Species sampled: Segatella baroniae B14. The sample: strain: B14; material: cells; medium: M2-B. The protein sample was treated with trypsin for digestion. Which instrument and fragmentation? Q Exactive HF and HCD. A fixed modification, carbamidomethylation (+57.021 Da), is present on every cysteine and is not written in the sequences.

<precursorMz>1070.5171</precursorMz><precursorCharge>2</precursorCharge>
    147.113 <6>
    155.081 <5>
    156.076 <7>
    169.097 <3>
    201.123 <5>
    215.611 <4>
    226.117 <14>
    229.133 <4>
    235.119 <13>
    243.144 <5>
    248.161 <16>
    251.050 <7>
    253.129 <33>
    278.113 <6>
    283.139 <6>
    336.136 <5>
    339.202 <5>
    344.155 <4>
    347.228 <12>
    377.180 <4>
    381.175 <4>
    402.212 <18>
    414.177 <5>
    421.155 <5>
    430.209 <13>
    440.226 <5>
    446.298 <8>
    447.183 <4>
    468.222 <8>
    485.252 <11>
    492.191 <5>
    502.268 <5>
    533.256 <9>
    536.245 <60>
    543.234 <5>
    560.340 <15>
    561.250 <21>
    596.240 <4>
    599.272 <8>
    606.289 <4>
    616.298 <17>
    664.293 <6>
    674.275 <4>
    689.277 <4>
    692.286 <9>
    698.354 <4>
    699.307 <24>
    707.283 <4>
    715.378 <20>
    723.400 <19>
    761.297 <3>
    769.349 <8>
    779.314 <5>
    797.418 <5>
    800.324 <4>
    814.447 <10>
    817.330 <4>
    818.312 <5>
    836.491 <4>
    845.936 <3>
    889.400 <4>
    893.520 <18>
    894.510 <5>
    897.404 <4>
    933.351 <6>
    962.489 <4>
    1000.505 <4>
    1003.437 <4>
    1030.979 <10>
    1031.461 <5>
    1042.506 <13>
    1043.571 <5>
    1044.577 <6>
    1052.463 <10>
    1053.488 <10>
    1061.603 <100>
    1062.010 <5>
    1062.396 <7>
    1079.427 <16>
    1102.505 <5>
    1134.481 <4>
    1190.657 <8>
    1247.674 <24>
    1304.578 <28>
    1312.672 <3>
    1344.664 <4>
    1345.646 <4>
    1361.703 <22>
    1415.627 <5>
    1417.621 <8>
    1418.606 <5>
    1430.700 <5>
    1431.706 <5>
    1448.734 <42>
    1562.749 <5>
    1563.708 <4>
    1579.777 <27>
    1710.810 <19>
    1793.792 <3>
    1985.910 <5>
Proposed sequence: GPAGFMMSNGEPAGLYNVVTK (prob. 0.99)
Mods: none; Chemical formula: C94H146N24O29S2; Calculated mass: 2139.0129 Da; Precursor mass error: +3.2 ppm; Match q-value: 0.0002; Protein: TonB-dependent siderophore receptor (PBR_0438, D8DUF8); Position in protein: 159-179; Organism: Segatella baroniae; Precursor neutral mass: 2139.020 Da
Assignments: {"1061.603": "y10", "1448.734": "y14", "1579.777": "y15", "1247.674": "y12", "1361.703": "y13", "561.250": "b6", "1710.810": "y16", "723.400": "y6", "402.212": "a5", "893.520": "y8", "248.161": "y2", "1079.427": "b11", "560.340": "y5", "226.117": "b3", "430.209": "b5", "347.228": "y3", "692.286": "b7", "533.256": "a6", "446.298": "y4", "1417.621": "b15", "1190.657": "y11", "1062.396": "b11-NH3", "147.113": "y1", "283.139": "b4", "1044.577": "y10-NH3", "278.113": "internal YN", "664.293": "a7", "933.351": "b10-NH3", "1043.571": "y10-H2O", "1431.706": "y14-NH3", "336.136": "internal GFM", "543.234": "b6-H2O", "1562.749": "y15-NH3", "502.268": "internal PAGLY", "201.123": "internal VT", "339.202": "internal PAGL", "1985.910": "y19", "155.081": "b2", "1430.700": "y14-H2O", "779.314": "b8", "1062.010": "precursor-NH3²⁺", "377.180": "internal YNV", "836.491": "y7", "674.275": "b7-H2O", "1344.664": "y13-NH3", "761.297": "b8-H2O", "169.097": "internal PA", "1793.792": "b18"}